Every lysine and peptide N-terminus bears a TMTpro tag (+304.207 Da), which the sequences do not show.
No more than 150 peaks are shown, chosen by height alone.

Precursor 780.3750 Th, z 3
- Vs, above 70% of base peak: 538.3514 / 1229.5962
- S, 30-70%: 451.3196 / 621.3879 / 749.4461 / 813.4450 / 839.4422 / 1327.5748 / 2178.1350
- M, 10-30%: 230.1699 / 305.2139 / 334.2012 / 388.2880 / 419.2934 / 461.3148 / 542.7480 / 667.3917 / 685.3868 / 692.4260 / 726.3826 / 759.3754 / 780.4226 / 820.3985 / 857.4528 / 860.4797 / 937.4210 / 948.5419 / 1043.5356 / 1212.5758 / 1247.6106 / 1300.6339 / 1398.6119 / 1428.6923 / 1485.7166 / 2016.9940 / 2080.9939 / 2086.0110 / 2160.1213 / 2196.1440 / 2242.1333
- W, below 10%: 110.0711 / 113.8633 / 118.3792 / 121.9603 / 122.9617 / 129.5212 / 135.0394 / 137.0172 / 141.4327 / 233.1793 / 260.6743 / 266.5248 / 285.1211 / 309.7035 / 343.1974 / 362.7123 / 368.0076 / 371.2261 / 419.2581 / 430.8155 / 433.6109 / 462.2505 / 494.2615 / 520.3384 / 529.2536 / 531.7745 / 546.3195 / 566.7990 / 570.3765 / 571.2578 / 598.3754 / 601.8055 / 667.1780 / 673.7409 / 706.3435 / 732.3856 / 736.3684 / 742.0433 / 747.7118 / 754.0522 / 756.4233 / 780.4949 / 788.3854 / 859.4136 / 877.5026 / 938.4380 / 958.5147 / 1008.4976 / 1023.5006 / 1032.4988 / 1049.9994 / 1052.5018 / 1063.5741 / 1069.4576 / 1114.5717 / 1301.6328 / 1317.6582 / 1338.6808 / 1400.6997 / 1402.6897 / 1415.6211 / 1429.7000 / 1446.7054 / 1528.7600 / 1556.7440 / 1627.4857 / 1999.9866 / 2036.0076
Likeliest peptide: RHS(+79.97)GDFGADAQGAM(+15.99)SK, likely, 70%
Fragment assignments: 538.3514 -> y2 | 1229.5962 -> b9-H3PO4 | 839.4422 -> b5-H3PO4 | 749.4461 -> y5-CH4SO | 451.3196 -> y1 | 621.3879 -> y3-CH4SO | 1327.5748 -> b9 | 813.4450 -> y5 | 1428.6923 -> b11-H3PO4 | 334.2012 -> b3-H3PO4^2+ | 461.3148 -> b1 | 948.5419 -> y7-CH4SO | 692.4260 -> y4-CH4SO | 937.4210 -> b5 | 685.3868 -> y3 | 1300.6339 -> b10-H3PO4 | 667.3917 -> b3-H3PO4 | 305.2139 -> intact tag | 1485.7166 -> b12-H3PO4 | 1398.6119 -> b10 | 1043.5356 -> b7-H3PO4 | 542.7480 -> b6^2+ | 1556.7440 -> b13-H3PO4 | 1063.5741 -> y8-CH4SO | 756.4233 -> y4 | 1429.7000 -> b11-H3PO4 M+1 | 260.6743 -> y2-H2O^2+ | 1301.6328 -> b10-H3PO4 M+1 | 343.1974 -> y3^2+ | 571.2578 -> b7^2+ | 747.7118 -> precursor-H3PO4^3+ | 877.5026 -> y6-CH4SO | 1402.6897 -> y11 | 570.3765 -> a2 | 598.3754 -> b2 | 1114.5717 -> b8-H3PO4 | 462.2505 -> y6-H2O^2+ | 362.7123 -> b4-H3PO4^2+ | 110.0711 -> H immonium | 520.3384 -> y2-H2O

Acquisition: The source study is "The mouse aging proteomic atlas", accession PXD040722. This sample is of Mus musculus origin. Conditions of this sample: strain: C57BL/6J; genotype: wild type; mixed in run: ages 6, 15, 24 and 30 months. The peptides result from digestion with trypsin. For these measurements the instrument was Orbitrap Fusion Lumos.